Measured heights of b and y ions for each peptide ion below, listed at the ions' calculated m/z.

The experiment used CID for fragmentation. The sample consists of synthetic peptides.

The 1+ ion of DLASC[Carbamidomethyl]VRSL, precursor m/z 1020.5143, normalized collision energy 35
300.155 1 b3+
375.235 1 y3+
387.187 1 b4+
474.303 1 y4+
547.218 1 b5+
634.334 1 y5+
646.286 1 b6+
721.366 2 y6+
792.403 8 y7+
802.388 10 b7+
889.420 8 b8+
905.487 100 y8+

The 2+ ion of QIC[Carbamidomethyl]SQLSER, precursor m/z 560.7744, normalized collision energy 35
175.119 5 y1+
242.150 8 b2+
304.162 19 y2+
360.188 1 y6++
391.194 100 y3+
402.181 4 b3+
440.203 37 y7++
489.213 10 b4+
496.745 1 y8++
504.278 50 y4+
617.271 1 b5+
632.336 21 y5+
719.368 48 y6+
730.355 4 b6+
817.387 1 b7+
879.399 50 y7+
946.430 2 b8+
992.483 1 y8+

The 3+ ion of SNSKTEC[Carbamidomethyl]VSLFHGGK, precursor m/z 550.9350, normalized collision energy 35
202.082 11 b2+
204.134 2 y2+
209.108 1 b4++
261.156 12 y3+
273.145 3 y5++
289.114 2 b3+
324.153 1 b6++
329.687 5 y6++
373.203 25 y7++
398.215 19 y4+
404.169 14 b7++
417.209 2 b4+
422.737 7 y8++
453.703 7 b8++
497.219 8 b9++
502.753 15 y9++
518.257 3 b5+
545.283 100 y5+
567.274 1 y10++
627.295 2 b11++
647.299 7 b6+
658.367 32 y6+
695.825 11 b12++
724.335 6 b13++
725.361 52 y13++
745.399 99 y7+
752.846 8 b14++
782.383 8 y14++
807.330 21 b7+
844.468 12 y8+
906.399 10 b8+
993.431 6 b9+
1004.498 2 y9+
1106.515 2 b10+
1133.541 1 y10+
1234.589 2 y11+
1253.583 2 b11+

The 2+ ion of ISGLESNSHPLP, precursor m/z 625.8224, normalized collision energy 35
201.123 3 b2+
229.155 1 y2+
258.145 5 b3+
326.207 4 y3+
371.229 8 b4+
440.712 2 y8++
463.222 5 b9++
463.266 5 y4+
497.254 1 y9++
500.271 9 b5+
511.749 5 b10++
525.764 7 y10++
550.298 9 y5+
568.291 100 b11++
569.280 21 y11++
587.304 2 b6+
664.341 9 y6+
701.346 3 b7+
751.373 35 y7+
788.378 2 b8+
880.416 45 y8+
925.437 15 b9+
993.500 4 y9+
1022.490 5 b10+
1050.521 25 y10+
1135.574 48 b11+
1137.553 8 y11+

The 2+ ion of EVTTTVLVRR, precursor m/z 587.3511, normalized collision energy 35
175.119 17 y1+
229.118 4 b2+
321.724 3 y5++
330.166 4 b3+
331.220 6 y2+
372.248 6 y6++
422.772 14 y7++
430.288 8 y3+
431.214 3 b4+
473.296 35 y8++
500.295 1 b9++
522.830 100 y9++
532.261 2 b5+
543.373 21 y4+
631.330 1 b6+
642.441 8 y5+
743.489 12 y6+
744.414 8 b7+
843.482 4 b8+
844.536 7 y7+
945.584 6 y8+
999.583 49 b9+

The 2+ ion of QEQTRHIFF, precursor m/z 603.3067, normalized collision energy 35
258.108 3 b2+
282.152 1 y4++
313.155 18 y2+
322.162 2 b5++
360.203 2 y5++
386.167 1 b3+
390.691 17 b6++
426.239 4 y3+
447.233 43 b7++
487.215 3 b4+
520.767 100 b8++
539.277 9 y8++
563.298 15 y4+
643.316 6 b5+
719.399 2 y5+
780.375 13 b6+
820.446 8 y6+
893.459 22 b7+
948.505 8 y7+
1040.527 2 b8+
1077.548 3 y8+

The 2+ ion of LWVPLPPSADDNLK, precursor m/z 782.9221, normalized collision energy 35
260.197 1 y2+
300.171 24 b2+
374.240 1 y3+
399.239 18 b3+
430.211 1 y8++
478.738 20 y9++
489.267 1 y4+
496.292 1 b4+
535.280 1 y10++
583.806 32 y11++
604.294 1 y5+
609.376 15 b5+
633.340 24 y12++
675.331 1 y6+
706.429 1 b6+
726.380 1 y13++
762.363 1 y7+
859.416 1 y8+
890.513 1 b8+
956.468 32 y9+
961.551 1 b9+
1069.552 1 y10+
1076.578 1 b10+
1166.605 100 y11+
1191.604 1 b11+
1265.674 7 y12+
1305.647 1 b12+
1418.731 1 b13+
1451.753 1 y13+

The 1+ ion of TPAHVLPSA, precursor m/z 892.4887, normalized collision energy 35
270.145 1 b3+
274.140 1 y3+
387.224 2 y4+
407.204 5 b4+
486.292 1 y5+
506.272 31 b5+
619.356 100 b6+
623.351 16 y6+
694.388 6 y7+
716.409 6 b7+
791.441 1 y8+
803.441 10 b8+

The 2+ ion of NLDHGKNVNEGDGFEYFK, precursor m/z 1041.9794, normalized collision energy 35
294.181 1 y2+
457.245 6 y3+
480.220 4 b4+
537.242 4 b5+
546.238 1 y9++
561.270 1 b10++
586.287 4 y4+
589.781 1 b11++
603.259 1 y10++
647.295 2 b12++
665.337 6 b6+
675.805 1 b13++
709.815 1 y12++
733.356 2 y5+
749.339 1 b14++
773.862 3 y13++
779.379 3 b7+
790.377 50 y6+
802.373 7 y14++
813.861 2 b15++
870.902 100 y15++
878.448 12 b8+
895.392 3 b16++
905.404 1 y7+
962.425 17 y8+
968.927 7 b17++
984.958 2 y17++
992.491 4 b9+
1091.468 4 y9+
1121.533 8 b10+
1178.555 2 b11+
1205.511 11 y10+
1293.582 25 b12+
1304.579 4 y11+
1350.603 1 b13+
1418.622 12 y12+
1497.672 3 b14+
1546.717 2 y13+
1603.739 7 y14+
1626.714 6 b15+
1740.798 1 y15+
1789.778 1 b16+
1855.825 1 y16+
1936.846 1 b17+